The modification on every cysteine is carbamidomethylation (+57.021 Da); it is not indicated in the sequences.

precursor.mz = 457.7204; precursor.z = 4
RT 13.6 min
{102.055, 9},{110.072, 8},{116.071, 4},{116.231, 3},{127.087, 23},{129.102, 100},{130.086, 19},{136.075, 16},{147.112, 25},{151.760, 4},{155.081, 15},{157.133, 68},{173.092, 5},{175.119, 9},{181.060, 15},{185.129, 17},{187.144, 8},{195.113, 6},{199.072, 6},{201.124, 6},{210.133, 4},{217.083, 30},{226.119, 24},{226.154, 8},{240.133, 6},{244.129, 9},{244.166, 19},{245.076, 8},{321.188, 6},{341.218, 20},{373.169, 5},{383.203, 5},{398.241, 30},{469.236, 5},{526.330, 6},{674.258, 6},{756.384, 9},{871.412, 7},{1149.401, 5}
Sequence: ALDEDKEGVDDDKGPPK
ID confidence: secure, 99%
Modifications: none
Theoretical neutral mass: 1826.8534 Da
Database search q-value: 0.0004
Observed mass: 1826.852 Da
Stretches of unproven order: A1-L2, D3-V9
Fragment assignments: 129.102 y1-H2O, 157.133 a2, 398.241 y4, 147.112 y1, 341.218 y3, 130.086 y1-NH3, 244.166 y2, 185.129 b2, 102.055 imm. E, 756.384 y7, 226.154 y2-H2O, 871.412 y8, 526.330 y5, 321.188 y6²⁺, 373.169 internal-EDK

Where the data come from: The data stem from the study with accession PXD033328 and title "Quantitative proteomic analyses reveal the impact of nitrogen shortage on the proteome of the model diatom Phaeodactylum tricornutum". Material from Phaeodactylum tricornutum was analysed. The peptides result from digestion with trypsin. Instrument and fragmentation method: Q Exactive HF, HCD.